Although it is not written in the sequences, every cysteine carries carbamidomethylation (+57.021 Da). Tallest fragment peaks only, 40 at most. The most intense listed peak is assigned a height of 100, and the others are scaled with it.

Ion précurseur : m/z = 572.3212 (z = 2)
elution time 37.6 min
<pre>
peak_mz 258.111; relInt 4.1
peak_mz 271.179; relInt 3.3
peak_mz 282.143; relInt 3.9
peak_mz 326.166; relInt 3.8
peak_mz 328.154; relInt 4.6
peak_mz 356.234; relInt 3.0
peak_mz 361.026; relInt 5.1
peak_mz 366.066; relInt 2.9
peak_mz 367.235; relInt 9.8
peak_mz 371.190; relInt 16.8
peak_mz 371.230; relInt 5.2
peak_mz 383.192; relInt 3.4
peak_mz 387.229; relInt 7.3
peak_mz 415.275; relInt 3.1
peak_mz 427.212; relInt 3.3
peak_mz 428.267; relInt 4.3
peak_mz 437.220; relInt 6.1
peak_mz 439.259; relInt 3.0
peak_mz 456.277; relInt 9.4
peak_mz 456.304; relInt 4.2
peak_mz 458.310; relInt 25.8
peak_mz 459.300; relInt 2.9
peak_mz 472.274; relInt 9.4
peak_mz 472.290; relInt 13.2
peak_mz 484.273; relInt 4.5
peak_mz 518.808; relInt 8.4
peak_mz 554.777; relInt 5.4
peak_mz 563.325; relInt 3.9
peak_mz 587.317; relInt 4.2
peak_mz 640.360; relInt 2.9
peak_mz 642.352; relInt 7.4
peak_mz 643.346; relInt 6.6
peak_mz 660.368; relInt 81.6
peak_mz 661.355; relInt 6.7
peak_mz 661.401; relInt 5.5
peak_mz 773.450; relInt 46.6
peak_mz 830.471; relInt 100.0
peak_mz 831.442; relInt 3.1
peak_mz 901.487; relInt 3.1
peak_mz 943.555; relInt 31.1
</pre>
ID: AELGISDGLLR 0.99
Monoisotopic mass: 1142.6295 Da; Share of listed intensity explained: 70%; Bond coverage: 5 of 10; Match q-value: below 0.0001; Taxon: Brucella abortus; Neutral mass: 1142.628 Da; Stretches of unproven order: A1-E2, S6-D7, G8-R11
Peak annotations:
y4+	458.310
y6+	660.368
y7+	773.450
y7++	387.229
y8+	830.471
y9+	943.555
b4+	371.190
b5+	484.273
y2-NH3+	271.179
y6-H2O+	642.352
y6-NH3+	643.346
int LGIS	371.230

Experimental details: The sample is from Brucella abortus. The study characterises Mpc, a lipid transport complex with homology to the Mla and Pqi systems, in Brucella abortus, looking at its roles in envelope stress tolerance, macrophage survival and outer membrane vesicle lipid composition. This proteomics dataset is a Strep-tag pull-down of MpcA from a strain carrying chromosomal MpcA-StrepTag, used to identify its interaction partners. Sample details: material: cell lysate; extract: Strep-tag affinity pull-down of MpcA (MagStrep XT beads). Enzyme used for proteolysis: trypsin. The peptides were measured on timsTOF Pro.